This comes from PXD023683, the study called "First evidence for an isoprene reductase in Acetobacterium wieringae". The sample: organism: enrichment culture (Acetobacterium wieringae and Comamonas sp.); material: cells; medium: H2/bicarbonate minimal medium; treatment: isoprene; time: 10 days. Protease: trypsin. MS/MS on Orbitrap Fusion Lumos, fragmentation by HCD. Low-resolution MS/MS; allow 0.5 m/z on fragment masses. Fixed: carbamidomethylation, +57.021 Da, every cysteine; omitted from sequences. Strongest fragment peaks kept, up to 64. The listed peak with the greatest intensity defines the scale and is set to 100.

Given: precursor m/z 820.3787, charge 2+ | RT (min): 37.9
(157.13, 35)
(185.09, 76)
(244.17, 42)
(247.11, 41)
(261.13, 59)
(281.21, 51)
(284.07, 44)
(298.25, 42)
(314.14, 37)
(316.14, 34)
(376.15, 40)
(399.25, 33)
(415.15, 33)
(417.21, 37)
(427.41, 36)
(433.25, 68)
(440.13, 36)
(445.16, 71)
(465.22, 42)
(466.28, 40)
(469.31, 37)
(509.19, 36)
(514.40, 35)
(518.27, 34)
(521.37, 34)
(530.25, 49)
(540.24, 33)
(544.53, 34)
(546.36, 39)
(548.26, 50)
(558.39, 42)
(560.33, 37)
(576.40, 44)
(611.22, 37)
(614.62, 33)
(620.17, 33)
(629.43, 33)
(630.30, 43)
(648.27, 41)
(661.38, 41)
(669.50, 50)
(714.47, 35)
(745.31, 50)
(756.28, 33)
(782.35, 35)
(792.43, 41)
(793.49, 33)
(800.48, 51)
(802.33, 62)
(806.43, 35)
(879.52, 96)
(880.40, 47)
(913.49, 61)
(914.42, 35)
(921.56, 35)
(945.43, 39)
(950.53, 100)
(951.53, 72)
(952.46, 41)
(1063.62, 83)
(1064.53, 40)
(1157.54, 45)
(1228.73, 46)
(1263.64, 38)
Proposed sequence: ALVETDGNIEDAMVY (confidence 0.90)
Chemical formula: C70H110N16O27S; Share of listed intensity explained: 19%; Cleavages seen: 9 of 14; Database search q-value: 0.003; Precursor neutral mass: 1638.743 Da; Peptide ends: one end was not made by the enzyme; Order not shown by the fragments: A1-L2, E4-T5, G7-N8, E10-D11, V14-Y15
Interpreted peaks: y2 +VY (281.21), b2 +AL (185.09), b3 +V (284.07), b5 +ET (514.40), b6 +D (629.43), b8 +GN (800.48), b9 +I (913.49), b11 +ED (1157.54), b12 +A (1228.73), y4-18 (465.22), a2 (157.13), b9 isotope (914.42)